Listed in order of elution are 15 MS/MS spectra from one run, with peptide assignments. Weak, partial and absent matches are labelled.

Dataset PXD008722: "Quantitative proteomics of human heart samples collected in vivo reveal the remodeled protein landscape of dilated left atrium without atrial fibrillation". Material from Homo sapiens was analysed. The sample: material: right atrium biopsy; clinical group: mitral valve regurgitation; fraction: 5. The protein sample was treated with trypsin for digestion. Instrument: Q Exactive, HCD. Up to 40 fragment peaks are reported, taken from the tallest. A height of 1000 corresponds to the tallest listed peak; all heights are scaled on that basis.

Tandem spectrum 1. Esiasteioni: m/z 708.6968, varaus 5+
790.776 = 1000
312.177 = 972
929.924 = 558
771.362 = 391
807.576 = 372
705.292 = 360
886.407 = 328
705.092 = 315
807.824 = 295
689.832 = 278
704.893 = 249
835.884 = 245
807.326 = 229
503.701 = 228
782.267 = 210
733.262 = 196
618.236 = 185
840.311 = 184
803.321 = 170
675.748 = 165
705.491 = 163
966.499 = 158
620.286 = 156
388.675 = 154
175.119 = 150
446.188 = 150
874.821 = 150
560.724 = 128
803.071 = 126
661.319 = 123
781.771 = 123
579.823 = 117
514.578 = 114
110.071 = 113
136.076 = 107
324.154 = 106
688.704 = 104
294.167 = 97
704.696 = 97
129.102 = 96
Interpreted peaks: 175.119 y(1) +R, 312.177 y(2) +H, 661.319 y(10)++, 689.832 y(11)++ +G, 771.362 y(12)++ +Y, 514.578 y(12)+++, 835.884 y(13)++ +E, 886.407 y(14)++ +T, 929.924 y(15)++ +S, 620.286 y(15)+++, 294.167 b(2) +HR, 324.154 b(5)++ +SHE, 388.675 b(6)++ +E, 446.188 b(7)++ +D, 503.701 b(8)++ +D, 560.724 b(9)++ +N, 618.236 b(10)++ +D, 675.748 b(11)++ +D, 733.262 b(12)++ +D, 790.776 b(13)++ +D, 840.311 b(14)++ +V, 781.771 b(13)-H2O++, 782.267 b(13)-NH3++, 874.821 b(15)-H2O++, 704.696 precursor-H2O^5, 704.893 precursor-NH3^5, 110.071 immonium H, 136.076 immonium Y, 705.092 precursor-NH3^5 M+1, 705.292 precursor-NH3^5 M+2, 705.491 precursor-NH3^5 M+3
Leading candidate: HRSHEEDDNDDDDVSTEYGHQAHRHQDHR at M+2 (99%)

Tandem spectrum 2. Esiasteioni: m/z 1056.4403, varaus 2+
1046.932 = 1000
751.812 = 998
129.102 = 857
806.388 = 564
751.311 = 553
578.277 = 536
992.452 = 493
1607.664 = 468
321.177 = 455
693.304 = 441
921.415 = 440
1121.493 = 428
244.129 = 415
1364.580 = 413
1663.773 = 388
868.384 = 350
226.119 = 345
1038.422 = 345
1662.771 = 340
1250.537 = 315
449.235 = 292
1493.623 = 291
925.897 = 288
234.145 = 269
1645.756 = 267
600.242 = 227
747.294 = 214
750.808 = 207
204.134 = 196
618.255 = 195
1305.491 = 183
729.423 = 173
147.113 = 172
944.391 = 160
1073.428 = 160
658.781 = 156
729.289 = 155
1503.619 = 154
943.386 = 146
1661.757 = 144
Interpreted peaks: 147.113 y(1) +K, 234.145 y(2) +S, 321.177 y(3) +S, 449.235 y(4) +Q, 578.277 y(5) +E, 693.304 y(6) +D, 806.388 y(7) +L, 921.415 y(8) +D, 992.452 y(9) +A, 1121.493 y(10) +E, 1250.537 y(11) +E, 1364.580 y(12) +N, 1493.623 y(13) +E, 1607.664 y(14) +N, 868.384 y(15)++ +K, 925.897 y(16)++ +D, 618.255 b(5), 747.294 b(6) +E, 1305.491 b(11), 129.102 y(1)-H2O, 600.242 b(5)-H2O, 729.289 b(6)-H2O, 1046.932 precursor-H2O++, 244.129 internal DK
Leading candidate: EMDKNENEEADLDEQSSK at M+1 (99%)

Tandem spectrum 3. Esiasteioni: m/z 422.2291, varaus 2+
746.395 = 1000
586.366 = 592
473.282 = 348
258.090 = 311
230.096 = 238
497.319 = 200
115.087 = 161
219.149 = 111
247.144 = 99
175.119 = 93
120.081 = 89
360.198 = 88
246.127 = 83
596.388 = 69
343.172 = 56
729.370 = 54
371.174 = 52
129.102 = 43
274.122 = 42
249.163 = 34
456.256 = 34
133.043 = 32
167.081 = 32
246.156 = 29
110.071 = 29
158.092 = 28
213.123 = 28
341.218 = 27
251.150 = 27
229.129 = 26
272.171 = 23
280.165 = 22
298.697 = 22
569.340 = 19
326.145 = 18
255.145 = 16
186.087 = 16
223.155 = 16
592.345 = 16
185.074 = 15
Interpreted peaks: 175.119 y(1) +R, 246.156 y(2) +A, 360.198 y(3) +N, 473.282 y(4) +L, 586.366 y(5) +I, 746.395 y(6) +C[Carbamidomethyl], 258.090 b(2) +PC[Carbamidomethyl], 371.174 b(3) +I, 158.092 y(1)-NH3, 229.129 y(2)-NH3, 343.172 y(3)-NH3, 456.256 y(4)-NH3, 569.340 y(5)-NH3, 729.370 y(6)-NH3, 230.096 a(2), 186.087 internal NA, 246.127 internal C[Carbamidomethyl]I-CO, 274.122 internal C[Carbamidomethyl]I, 341.218 internal ILN, 133.043 immonium C(cam)
Leading candidate: PC[Carbamidomethyl]ILNAR (99%)

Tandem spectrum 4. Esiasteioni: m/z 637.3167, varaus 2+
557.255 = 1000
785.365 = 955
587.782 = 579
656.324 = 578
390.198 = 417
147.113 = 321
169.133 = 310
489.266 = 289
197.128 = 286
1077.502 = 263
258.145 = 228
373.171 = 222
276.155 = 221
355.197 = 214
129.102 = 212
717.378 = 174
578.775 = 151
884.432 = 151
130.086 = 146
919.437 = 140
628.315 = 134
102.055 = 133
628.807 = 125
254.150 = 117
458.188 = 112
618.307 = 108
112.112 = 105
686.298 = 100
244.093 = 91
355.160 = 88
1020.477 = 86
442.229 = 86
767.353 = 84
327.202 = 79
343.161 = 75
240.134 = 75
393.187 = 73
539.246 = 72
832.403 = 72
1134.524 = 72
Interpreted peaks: 147.113 y(1) +K, 276.155 y(2) +E, 618.307 y(6), 717.378 y(7) +V, 373.171 b(3) +KDE, 557.255 b(5) +AP[Oxidation], 656.324 b(6) +V, 129.102 y(1)-H2O, 130.086 y(1)-NH3, 258.145 y(2)-H2O, 884.432 y(9)-NH3, 442.229 y(9)-H2O++, 355.160 b(3)-H2O, 539.246 b(5)-H2O, 628.315 precursor-H2O++, 628.807 precursor-NH3++, 244.093 internal ADG, 343.161 internal VADG, 355.197 internal AP[Oxidation]VA, 102.055 immonium E
Leading candidate: KDEAP[Oxidation]VADGVEK (35%); alternatively anything else (65%)

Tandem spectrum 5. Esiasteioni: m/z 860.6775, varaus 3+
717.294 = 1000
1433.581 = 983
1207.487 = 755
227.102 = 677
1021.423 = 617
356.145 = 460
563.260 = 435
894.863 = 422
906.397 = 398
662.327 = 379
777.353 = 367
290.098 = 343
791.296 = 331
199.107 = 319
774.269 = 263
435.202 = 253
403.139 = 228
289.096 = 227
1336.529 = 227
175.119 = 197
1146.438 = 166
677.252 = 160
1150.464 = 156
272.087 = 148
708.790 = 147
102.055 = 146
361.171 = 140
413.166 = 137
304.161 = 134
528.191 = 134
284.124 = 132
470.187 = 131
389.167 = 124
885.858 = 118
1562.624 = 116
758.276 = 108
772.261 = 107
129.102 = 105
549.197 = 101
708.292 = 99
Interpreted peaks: 175.119 y(1) +R, 304.161 y(2) +E, 435.202 y(3) +M, 563.260 y(4) +Q, 662.327 y(5) +V, 777.353 y(6) +D, 906.397 y(7) +E, 1021.423 y(8) +D, 1150.464 y(9) +E, 1207.487 y(10) +G, 1336.529 y(11) +E, 1433.581 y(12) +P, 717.294 y(12)++, 1562.624 y(13) +E, 894.863 y(15)++ +PE, 290.098 b(3) +SSD, 389.167 b(4) +V, 549.197 b(5) +C[Carbamidomethyl], 677.252 b(6) +Q, 791.296 b(7) +N, 1146.438 b(10) +PEE, 708.292 y(12)-H2O++, 885.858 y(15)-H2O++, 272.087 b(3)-H2O, 774.269 b(7)-NH3, 361.171 a(4), 199.107 internal PE-CO, 227.102 internal PE, 284.124 internal PEG, 289.096 internal C[Carbamidomethyl]Q, 356.145 internal PEE, 403.139 internal C[Carbamidomethyl]QN, 413.166 internal EPEG, 470.187 internal NPEE, 528.191 internal PEGED, 102.055 immonium E, 708.790 y(12)-H2O++ M+1
Leading candidate: SSDVC[Carbamidomethyl]QNPEEPEGEDEDVQMER at M+1 (99%)

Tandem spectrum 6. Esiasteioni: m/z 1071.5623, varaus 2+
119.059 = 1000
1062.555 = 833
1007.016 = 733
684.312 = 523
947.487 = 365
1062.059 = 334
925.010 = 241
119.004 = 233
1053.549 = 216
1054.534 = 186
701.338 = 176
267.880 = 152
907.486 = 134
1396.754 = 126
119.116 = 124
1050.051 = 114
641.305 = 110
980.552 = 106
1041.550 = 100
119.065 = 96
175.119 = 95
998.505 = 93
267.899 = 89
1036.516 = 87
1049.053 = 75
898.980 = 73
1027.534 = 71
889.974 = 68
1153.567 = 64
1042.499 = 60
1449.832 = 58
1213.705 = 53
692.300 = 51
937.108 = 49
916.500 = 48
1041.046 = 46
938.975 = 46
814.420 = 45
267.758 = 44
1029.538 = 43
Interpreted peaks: 1213.705 y(10), 1449.832 y(12) +HV, 925.010 y(16)++, 692.300 b(6), 889.974 b(15)++, 947.487 b(16)++ +D, 916.500 y(16)-NH3++, 938.975 b(16)-NH3++, 1062.059 precursor-H2O++, 1062.555 precursor-NH3++
Leading candidate: YEGGREHVAHLLFLRDTK at M+1 (50%); alternatively TGLLELRAGAGSGAGGERWQR (15%); alternatively anything else (35%)
More than one sequence is compatible with the scan.

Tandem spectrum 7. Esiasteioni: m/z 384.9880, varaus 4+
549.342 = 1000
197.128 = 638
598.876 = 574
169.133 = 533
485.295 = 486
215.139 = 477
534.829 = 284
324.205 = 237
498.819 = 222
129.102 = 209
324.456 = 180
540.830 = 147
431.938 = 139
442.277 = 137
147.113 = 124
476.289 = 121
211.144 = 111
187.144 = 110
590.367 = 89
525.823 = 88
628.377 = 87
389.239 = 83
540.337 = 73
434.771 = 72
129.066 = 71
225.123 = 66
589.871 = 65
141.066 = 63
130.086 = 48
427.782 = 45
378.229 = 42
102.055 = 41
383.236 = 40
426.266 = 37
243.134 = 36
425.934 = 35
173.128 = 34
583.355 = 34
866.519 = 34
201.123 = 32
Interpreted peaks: 147.113 y(1) +K, 628.377 y(5), 442.277 y(7)++ +VR, 498.819 y(8)++ +L, 549.342 y(9)++ +T, 598.876 y(10)++ +V, 431.938 y(11)+++ +P, 324.205 y(11)++++, 243.134 b(2) +EL, 129.102 y(1)-H2O, 130.086 y(1)-NH3, 866.519 y(7)-NH3, 540.337 y(9)-H2O++, 540.830 y(9)-NH3++, 589.871 y(10)-H2O++, 590.367 y(10)-NH3++, 225.123 b(2)-H2O, 102.055 a(1), 215.139 a(2), 169.133 internal PV-CO, 173.128 internal VT-CO, 197.128 internal PV, 201.123 internal VT, 211.144 internal LP, 324.456 y(11)++++ M+1
Leading candidate: ELPVTLVRPLRDK at M+1 (99%)

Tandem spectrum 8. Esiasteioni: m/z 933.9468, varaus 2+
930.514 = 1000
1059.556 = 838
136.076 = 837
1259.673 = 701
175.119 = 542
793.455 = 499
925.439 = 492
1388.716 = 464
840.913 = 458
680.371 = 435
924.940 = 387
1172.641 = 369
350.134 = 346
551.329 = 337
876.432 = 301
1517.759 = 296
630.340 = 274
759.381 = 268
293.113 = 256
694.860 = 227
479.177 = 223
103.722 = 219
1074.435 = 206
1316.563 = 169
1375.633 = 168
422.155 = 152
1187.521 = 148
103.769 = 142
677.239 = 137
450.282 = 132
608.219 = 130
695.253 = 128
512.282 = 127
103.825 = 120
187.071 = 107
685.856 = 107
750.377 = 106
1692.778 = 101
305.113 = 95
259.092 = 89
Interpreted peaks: 175.119 y(1) +R, 450.282 y(3) +FK, 551.329 y(4) +T, 680.371 y(5) +E, 793.455 y(6) +L, 930.514 y(7) +H, 1059.556 y(8) +E, 1172.641 y(9) +L, 1259.673 y(10) +S, 630.340 y(10)++, 1388.716 y(11) +E, 694.860 y(11)++, 1517.759 y(12) +E, 759.381 y(12)++, 840.913 y(13)++ +Y, 876.432 y(14)++ +A, 187.071 b(2) +N[Deamidated]A, 350.134 b(3) +Y, 479.177 b(4) +E, 608.219 b(5) +E, 695.253 b(6) +S, 1074.435 b(9) +LEH, 1187.521 b(10) +L, 1316.563 b(11) +E, 1692.778 b(14) +TFK, 685.856 y(11)-H2O++, 750.377 y(12)-H2O++, 677.239 b(6)-H2O, 924.940 precursor-H2O++, 925.439 precursor-NH3++, 259.092 internal EE, 293.113 internal YE, 422.155 internal YEE, 136.076 immonium Y
Leading candidate: N[Deamidated]AYEESLEHLETFKR (99%)

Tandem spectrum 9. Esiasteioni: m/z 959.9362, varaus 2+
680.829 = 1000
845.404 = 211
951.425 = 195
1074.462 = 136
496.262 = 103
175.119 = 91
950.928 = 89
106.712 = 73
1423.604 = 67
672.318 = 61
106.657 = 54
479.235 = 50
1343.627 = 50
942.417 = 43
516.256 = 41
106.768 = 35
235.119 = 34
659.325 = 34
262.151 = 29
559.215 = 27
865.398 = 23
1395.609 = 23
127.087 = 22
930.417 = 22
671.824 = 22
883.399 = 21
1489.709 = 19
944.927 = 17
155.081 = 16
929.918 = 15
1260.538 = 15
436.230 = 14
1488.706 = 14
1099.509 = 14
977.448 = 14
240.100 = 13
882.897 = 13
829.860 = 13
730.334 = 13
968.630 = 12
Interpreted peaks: 175.119 y(1) +R, 262.151 y(2) +S, 496.262 y(4) +PH, 659.325 y(5) +Y, 845.404 y(6) +W, 680.829 y(10)++, 882.897 y(13)++ +SW[Oxidation]D, 155.081 b(2) +GP, 559.215 b(5) +SW[Oxidation]D, 1074.462 b(9), 1260.538 b(10) +W, 1423.604 b(11) +Y, 479.235 y(4)-NH3, 1099.509 y(8)-NH3, 1343.627 y(10)-NH3, 671.824 y(10)-H2O++, 672.318 y(10)-NH3++, 942.417 b(8)-NH3, 127.087 a(2), 1395.609 a(11), 950.928 precursor-H2O++, 951.425 precursor-NH3++, 235.119 internal PH, 516.256 internal DPFR, 865.398 internal PFRDWY, 883.399 y(13)++ M+1
Leading candidate: GPSW[Oxidation]DPFRDWYPHSR (70%); alternatively anything else (30%)

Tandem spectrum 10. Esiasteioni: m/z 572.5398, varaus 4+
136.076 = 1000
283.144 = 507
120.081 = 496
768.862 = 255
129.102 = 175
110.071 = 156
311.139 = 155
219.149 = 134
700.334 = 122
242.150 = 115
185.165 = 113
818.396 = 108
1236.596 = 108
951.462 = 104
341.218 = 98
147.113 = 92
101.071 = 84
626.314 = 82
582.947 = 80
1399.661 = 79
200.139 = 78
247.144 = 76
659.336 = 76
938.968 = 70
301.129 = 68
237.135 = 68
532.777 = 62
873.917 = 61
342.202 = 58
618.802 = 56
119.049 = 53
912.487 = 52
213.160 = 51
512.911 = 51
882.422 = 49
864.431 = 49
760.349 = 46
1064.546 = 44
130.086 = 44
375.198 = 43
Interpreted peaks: 147.113 y(1) +K, 375.198 y(3) +NN, 864.431 y(7), 951.462 y(8) +S, 1064.546 y(9) +I, 532.777 y(9)++, 1236.596 y(11) +GD, 618.802 y(11)++, 1399.661 y(12) +Y, 700.334 y(12)++, 768.862 y(13)++ +H, 512.911 y(13)+++, 818.396 y(14)++ +V, 882.422 y(15)++ +Q, 938.968 y(16)++ +L, 626.314 y(16)+++, 659.336 y(17)+++ +V, 311.139 b(2) +YF, 129.102 y(1)-H2O, 130.086 y(1)-NH3, 760.349 y(13)-NH3++, 873.917 y(15)-NH3++, 283.144 a(2), 185.165 internal VL-CO, 213.160 internal VL, 219.149 internal FV-CO, 237.135 internal VH, 242.150 internal LQ, 247.144 internal FV, 301.129 internal HY, 341.218 internal VLQ, 101.071 immonium Q, 110.071 immonium H, 120.081 immonium F, 136.076 immonium Y
Leading candidate: YFVLQVHYGDISAFRDNNK at M+1 (99%)

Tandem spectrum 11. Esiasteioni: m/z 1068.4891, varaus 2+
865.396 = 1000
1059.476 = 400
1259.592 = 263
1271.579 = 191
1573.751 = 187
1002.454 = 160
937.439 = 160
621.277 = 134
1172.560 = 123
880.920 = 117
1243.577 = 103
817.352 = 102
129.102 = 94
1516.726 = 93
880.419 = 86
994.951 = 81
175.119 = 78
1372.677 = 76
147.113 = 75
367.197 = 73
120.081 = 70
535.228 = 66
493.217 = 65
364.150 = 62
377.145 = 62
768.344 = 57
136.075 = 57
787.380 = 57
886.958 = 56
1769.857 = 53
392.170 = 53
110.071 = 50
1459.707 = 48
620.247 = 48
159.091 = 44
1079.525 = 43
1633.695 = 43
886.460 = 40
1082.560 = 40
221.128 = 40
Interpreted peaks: 175.119 y(1) +R, 392.170 y(3) +GC[Carbamidomethyl], 493.217 y(4) +T, 621.277 y(6) +GA, 768.344 y(7) +F, 865.396 y(8) +P, 1002.454 y(9) +H, 1059.476 y(10) +G, 1172.560 y(11) +L, 1259.592 y(12) +S, 1372.677 y(13) +L, 1459.707 y(14) +S, 1516.726 y(15) +G, 1573.751 y(16) +G, 787.380 y(16)++, 880.419 y(17)++ +W, 937.439 y(18)++ +N, 994.951 y(19)++ +N[Deamidated], 377.145 b(3) +FN[Deamidated]N, 620.247 b(5) +WG, 1271.579 b(12), 1243.577 a(12), 110.071 immonium H, 120.081 immonium F, 159.091 immonium W, 880.920 y(17)++ M+1
Leading candidate: FN[Deamidated]NWGGSLSLGHPFGATGC[Carbamidomethyl]R (95%)

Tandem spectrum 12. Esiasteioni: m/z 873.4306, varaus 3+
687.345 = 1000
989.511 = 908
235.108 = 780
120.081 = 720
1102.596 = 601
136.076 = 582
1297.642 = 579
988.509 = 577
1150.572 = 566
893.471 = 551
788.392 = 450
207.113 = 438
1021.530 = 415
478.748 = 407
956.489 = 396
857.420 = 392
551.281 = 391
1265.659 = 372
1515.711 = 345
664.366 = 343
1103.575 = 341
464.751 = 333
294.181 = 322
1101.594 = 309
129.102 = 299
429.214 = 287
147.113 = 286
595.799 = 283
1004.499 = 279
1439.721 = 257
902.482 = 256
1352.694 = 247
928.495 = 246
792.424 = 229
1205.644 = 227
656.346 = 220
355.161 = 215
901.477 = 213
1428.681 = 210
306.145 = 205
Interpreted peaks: 147.113 y(1) +K, 294.181 y(2) +F, 551.281 y(4) +QE, 664.366 y(5) +I, 792.424 y(6) +Q, 893.471 y(7) +T, 1021.530 y(8) +Q, 1150.572 y(9) +E, 1297.642 y(10) +F, 1428.681 y(11) +M, 1515.711 y(12) +S, 656.346 b(7), 857.420 b(9) +SN, 429.214 b(9)++, 956.489 b(10) +V, 478.748 b(10)++, 595.799 b(12)++ +FS, 129.102 y(1)-H2O, 1004.499 y(8)-NH3, 928.495 a(10), 207.113 internal FS-CO, 235.108 internal FS, 120.081 immonium F
Leading candidate: KRAGGAN[Deamidated]SNVFSMFEQTQIQEFK (75%); alternatively KR[Deamidated]AGGANSNVFSMFEQTQIQEFK (10%); alternatively KRAGGANSN[Deamidated]VFSMFEQTQIQEFK (5%)
The peaks do not settle the modification site.

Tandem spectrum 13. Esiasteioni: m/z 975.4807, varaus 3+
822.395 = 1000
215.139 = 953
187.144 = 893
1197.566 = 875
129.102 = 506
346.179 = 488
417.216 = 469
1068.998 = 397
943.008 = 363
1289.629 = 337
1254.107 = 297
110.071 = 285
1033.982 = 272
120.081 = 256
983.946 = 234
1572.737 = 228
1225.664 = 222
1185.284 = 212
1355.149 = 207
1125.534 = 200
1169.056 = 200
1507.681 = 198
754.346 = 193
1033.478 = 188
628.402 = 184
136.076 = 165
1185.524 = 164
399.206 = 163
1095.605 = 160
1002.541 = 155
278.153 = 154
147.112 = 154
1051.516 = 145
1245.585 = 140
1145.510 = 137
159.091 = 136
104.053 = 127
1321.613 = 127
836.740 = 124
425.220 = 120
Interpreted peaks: 147.112 y(1) +K, 278.153 y(2) +M, 425.220 y(3) +F, 822.395 y(6) +PNW, 1507.681 y(12), 754.346 y(12)++, 983.946 y(16)++, 1033.478 y(17)++ +V, 1068.998 y(18)++ +A, 1125.534 y(19)++ +L, 1169.056 y(20)++ +S, 1197.566 y(21)++ +G, 1254.107 y(22)++ +L, 1289.629 y(23)++ +A, 1355.149 y(24)++ +M, 215.139 b(2) +TL, 346.179 b(3) +M, 417.216 b(4) +A, 1051.516 b(20)++, 129.102 y(1)-H2O, 1245.585 y(22)-NH3++, 399.206 b(4)-H2O, 187.144 a(2), 104.053 immonium M, 110.071 immonium H, 120.081 immonium F, 136.076 immonium Y, 159.091 immonium W, 1033.982 y(17)++ M+1
Leading candidate: TLMALGSLAVTKN[Deamidated]DGHYRGDPNWFMK at M+1 (90%)

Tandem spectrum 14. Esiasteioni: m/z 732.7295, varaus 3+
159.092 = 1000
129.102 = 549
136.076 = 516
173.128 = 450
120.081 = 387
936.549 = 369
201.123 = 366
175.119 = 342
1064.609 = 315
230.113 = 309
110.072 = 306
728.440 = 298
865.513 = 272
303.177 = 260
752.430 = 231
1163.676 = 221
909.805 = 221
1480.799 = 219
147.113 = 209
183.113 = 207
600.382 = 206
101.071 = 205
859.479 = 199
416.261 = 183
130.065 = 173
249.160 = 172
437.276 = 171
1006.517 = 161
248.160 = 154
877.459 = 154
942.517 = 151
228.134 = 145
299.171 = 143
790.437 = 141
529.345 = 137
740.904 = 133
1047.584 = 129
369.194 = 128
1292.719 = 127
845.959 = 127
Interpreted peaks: 147.113 y(1) +K, 248.160 y(2) +T, 752.430 y(6), 865.513 y(7) +L, 936.549 y(8) +A, 1064.609 y(9) +Q, 1163.676 y(10) +V, 1292.719 y(11) +E, 1480.799 y(13) +ST, 740.904 y(13)++, 790.437 y(14)++ +V, 201.123 b(2) +LS, 129.102 y(1)-H2O, 1047.584 y(9)-NH3, 845.959 y(15)-NH3++, 183.113 b(2)-H2O, 369.194 b(3)-H2O, 173.128 a(2), 228.134 internal QV, 230.113 internal TQ, 299.171 internal VQA, 101.071 immonium Q, 136.076 immonium Y, 159.092 immonium W
Leading candidate: LSWTQVSTEVQALNYKVTK at M+1 (99%)

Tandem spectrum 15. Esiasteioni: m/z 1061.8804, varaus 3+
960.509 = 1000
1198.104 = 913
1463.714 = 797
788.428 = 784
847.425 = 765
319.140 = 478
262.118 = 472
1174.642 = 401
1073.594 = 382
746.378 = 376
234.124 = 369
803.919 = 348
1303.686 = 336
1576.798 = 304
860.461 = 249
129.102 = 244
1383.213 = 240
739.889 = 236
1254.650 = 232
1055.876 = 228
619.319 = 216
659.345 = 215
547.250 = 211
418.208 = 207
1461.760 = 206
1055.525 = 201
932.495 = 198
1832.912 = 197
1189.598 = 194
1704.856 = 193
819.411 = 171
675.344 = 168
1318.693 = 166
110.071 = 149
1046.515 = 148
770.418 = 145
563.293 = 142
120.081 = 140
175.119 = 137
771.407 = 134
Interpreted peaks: 175.119 y(1) +R, 659.345 y(6), 746.378 y(7) +S, 847.425 y(8) +T, 960.509 y(9) +L, 1073.594 y(10) +I, 1174.642 y(11) +T, 1303.686 y(12) +E, 1463.714 y(13) +C[Carbamidomethyl], 1576.798 y(14) +I, 1704.856 y(15) +Q, 1832.912 y(16) +Q, 1198.104 y(21)++, 1254.650 y(22)++ +I, 1318.693 y(23)++ +K, 1383.213 y(24)++ +E, 262.118 b(2) +NF, 319.140 b(3) +G, 418.208 b(4) +V, 547.250 b(5) +E, 675.344 b(6) +K, 788.428 b(7) +I, 619.319 b(11)++, 739.889 b(13)++ +IQ, 803.919 b(14)++ +Q, 860.461 b(15)++ +I, 1055.525 b(18)++ +C[Carbamidomethyl]ET, 1189.598 y(21)-NH3++, 770.418 b(7)-H2O, 771.407 b(7)-NH3, 1046.515 b(18)-H2O++, 234.124 a(2), 1055.876 precursor-NH3+++, 563.293 internal PQSHI, 110.071 immonium H, 120.081 immonium F
Leading candidate: NFGVEKIPQSHIQQIC[Carbamidomethyl]ETILTSGENLAR at M+1 (99%)